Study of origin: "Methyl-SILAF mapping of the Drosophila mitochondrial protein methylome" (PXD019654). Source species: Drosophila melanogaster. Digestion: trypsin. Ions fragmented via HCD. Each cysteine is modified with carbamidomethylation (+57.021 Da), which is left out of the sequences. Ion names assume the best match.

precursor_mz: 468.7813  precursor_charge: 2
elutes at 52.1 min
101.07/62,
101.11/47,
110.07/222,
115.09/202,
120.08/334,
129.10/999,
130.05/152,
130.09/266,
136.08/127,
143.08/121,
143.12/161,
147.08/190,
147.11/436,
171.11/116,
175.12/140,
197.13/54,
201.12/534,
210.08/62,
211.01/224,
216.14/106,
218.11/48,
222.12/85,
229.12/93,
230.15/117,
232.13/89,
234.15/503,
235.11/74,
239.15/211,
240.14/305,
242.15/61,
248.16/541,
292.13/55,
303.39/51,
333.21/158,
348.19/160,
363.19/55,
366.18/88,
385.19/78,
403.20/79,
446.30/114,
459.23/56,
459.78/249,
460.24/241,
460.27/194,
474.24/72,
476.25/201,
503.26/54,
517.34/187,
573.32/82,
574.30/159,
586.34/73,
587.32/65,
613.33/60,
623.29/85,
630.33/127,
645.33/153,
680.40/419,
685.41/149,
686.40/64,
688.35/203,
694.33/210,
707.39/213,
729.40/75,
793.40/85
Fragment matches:
101.07,a1
101.11,imm. K
129.10,y1-18
130.09,y1-17
136.08,imm. Y
147.11,y1
216.14,y2-18
234.15,y2
239.15,b2-18
240.14,b2-17
333.21,y3
348.19,int YAL
403.20,b3-17
446.30,y4
459.78,parent-18^2+
460.27,parent-17^2+
474.24,b4-17
517.34,y5
586.34,b5-18
587.32,b5-17
680.40,y6
685.41,b6-18
Proposed peptide: QKYALVSK
P(correct): 99%
Mods: none
Precursor mass error: +4.3 ppm
Intensity explained: 45%